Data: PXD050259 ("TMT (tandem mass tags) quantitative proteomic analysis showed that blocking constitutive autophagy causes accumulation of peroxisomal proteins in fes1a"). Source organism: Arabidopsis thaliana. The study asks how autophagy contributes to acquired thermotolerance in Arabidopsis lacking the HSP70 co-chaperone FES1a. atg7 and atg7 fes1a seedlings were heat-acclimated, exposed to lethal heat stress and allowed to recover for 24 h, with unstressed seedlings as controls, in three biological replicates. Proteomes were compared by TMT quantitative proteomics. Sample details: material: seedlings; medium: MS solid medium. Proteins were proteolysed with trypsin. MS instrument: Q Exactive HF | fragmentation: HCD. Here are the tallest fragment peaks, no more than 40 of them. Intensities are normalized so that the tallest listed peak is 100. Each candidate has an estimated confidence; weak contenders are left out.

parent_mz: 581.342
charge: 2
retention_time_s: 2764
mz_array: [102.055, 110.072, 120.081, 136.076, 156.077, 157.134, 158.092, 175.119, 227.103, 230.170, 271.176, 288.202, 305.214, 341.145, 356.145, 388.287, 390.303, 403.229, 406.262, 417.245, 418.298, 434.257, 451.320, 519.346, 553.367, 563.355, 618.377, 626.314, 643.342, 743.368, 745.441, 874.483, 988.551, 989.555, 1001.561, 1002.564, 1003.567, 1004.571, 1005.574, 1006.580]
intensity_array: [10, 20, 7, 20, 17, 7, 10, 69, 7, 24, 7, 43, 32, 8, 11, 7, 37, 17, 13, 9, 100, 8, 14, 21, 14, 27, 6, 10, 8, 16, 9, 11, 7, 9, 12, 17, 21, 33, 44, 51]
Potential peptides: {"[+304.2071]-TIPEELR": "95%"}
Mods: a TMTpro tag on the N-terminus
Molecular formula: C45[13C]7H89N11[15N]2O16
Monoisotopic mass: 1160.6726 Da
Peak identities: 175.12 -> y(1)+, 288.20 -> y(2)+, 305.21 -> whole tag, 519.35 -> b(2)+, 406.26 -> b(1)+, 356.15 -> internal-PEE, 874.48 -> b(5)+, 158.09 -> y(1)-NH3+, 102.06 -> imm E, 626.31 -> y(5)-NH3+, 417.25 -> y(3)+, 745.44 -> b(4)+, 643.34 -> y(5)+, 271.18 -> y(2)-NH3+